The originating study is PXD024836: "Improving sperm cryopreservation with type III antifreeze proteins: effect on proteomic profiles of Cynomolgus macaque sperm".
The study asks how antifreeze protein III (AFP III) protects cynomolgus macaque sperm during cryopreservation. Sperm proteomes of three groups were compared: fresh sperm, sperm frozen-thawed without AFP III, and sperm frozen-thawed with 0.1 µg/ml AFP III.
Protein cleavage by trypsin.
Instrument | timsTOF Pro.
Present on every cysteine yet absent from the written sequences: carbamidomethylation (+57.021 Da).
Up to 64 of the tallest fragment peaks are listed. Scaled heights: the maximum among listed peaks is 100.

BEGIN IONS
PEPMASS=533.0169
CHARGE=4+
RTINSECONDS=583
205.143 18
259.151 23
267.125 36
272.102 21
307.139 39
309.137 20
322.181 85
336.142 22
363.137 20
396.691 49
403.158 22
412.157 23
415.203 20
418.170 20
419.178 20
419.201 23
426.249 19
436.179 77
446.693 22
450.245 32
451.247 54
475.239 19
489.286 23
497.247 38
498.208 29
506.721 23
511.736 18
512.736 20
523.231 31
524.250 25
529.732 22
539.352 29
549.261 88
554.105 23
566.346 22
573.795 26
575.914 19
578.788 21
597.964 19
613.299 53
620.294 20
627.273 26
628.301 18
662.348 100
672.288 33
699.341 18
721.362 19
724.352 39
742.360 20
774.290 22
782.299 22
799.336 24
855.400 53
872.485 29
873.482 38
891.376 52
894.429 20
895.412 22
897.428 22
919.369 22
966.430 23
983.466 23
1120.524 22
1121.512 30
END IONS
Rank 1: ALHQYNQQHHPLLLECK [99%]
Chemical formula: C94H145N29O26S | Monoisotopic mass: 2128.0636 Da | Cleavages seen: 11 of 16
Marked peaks:
307.14	y(2)
436.18	y(3)
549.26	y(4)
662.35	y(5)
872.49	y(7)
573.80	y(9)^2
322.18	b(3)
450.25	b(4)
613.30	b(5)
855.40	b(7)
983.47	b(8)
1120.52	b(9)
418.17	y(3)-H2O
419.20	b(7)-H2O^2
966.43	b(8)-NH3
620.29	b(10)-H2O^2
403.16	internal LEC
566.35	internal PLLLE